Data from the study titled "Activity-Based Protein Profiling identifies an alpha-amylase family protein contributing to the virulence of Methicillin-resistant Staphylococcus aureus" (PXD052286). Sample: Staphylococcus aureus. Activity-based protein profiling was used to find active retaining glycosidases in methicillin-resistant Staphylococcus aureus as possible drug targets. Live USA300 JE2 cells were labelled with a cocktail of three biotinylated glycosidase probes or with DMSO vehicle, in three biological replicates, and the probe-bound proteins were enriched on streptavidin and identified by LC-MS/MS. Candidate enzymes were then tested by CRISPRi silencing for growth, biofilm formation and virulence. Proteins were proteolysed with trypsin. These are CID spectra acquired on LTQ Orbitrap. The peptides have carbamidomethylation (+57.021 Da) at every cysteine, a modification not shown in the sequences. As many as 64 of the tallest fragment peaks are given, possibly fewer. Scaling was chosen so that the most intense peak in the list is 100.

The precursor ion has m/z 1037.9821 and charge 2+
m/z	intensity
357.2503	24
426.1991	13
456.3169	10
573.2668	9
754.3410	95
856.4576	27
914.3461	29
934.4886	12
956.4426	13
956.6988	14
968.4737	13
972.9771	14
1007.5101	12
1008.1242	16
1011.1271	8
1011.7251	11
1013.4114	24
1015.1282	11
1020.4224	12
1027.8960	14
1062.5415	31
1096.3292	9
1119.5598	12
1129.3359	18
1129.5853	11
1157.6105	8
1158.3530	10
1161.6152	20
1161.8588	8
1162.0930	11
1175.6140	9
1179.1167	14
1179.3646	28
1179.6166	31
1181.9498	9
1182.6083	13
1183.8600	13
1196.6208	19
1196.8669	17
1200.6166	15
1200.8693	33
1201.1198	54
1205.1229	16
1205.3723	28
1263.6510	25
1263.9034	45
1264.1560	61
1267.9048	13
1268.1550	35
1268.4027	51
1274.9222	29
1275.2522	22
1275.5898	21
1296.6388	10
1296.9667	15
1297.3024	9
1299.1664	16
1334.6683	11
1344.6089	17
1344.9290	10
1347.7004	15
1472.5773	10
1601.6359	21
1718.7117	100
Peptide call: [Gln->pyro-Glu]-QQMDQNWVQDDTFVPLK - probable
Elemental formula: C92H135N23O30S
Precursor error: +1.5 ppm
Intensity explained: 22%
Cleavages seen: 7 of 16
Marked peaks:
* 357.2503 = y3
* 456.3169 = y4
* 914.3461 = b7
* 934.4886 = y8
* 1013.4114 = b8
* 1062.5415 = y9
* 1161.6152 = y10
* 1347.7004 = y11
* 1472.5773 = b12
* 1601.6359 = b13-H2O
* 1718.7117 = b14